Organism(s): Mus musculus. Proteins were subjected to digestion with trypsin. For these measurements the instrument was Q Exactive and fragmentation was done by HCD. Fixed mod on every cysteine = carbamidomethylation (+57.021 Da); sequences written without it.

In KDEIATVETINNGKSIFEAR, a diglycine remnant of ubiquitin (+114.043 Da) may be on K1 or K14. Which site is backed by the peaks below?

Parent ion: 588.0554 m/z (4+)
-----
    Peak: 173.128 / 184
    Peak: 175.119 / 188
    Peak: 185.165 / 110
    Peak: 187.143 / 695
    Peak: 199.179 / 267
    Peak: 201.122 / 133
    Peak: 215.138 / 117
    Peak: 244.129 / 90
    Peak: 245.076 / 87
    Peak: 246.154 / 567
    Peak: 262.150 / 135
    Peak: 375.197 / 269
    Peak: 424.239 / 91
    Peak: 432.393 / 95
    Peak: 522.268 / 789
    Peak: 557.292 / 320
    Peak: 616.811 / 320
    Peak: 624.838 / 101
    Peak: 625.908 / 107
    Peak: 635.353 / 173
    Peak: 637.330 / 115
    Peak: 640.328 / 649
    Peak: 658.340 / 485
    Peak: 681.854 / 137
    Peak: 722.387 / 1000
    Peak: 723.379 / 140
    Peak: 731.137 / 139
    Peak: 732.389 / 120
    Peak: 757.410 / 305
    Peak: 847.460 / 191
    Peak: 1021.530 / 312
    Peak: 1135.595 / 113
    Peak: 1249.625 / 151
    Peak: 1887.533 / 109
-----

The modified site is K14, giving KDEIATVETINNGK(+114.04)SIFEAR. It is K14, and not K1, that fits b5 at 557.292, b6 at 658.340 and b7 at 757.410.

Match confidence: 99%
Annotated peaks: 175.119 is y1, 246.154 is y2, 375.197 is y3, 522.268 is y4, 635.353 is y5, 722.387 is y6, 1021.530 is y8, 1135.595 is y9, 1249.625 is y10, 681.854 is y11(2+), 732.389 is y12(2+), 244.129 is b2, 557.292 is b5, 658.340 is b6, 757.410 is b7, 616.811 is y10-17(2+), 723.379 is y12-18(2+), 640.328 is b6-18, 173.128 is int(TV-28), 187.143 is int(TI-28), 201.122 is int(TV), 215.138 is int(TI), 245.076 is int(DE)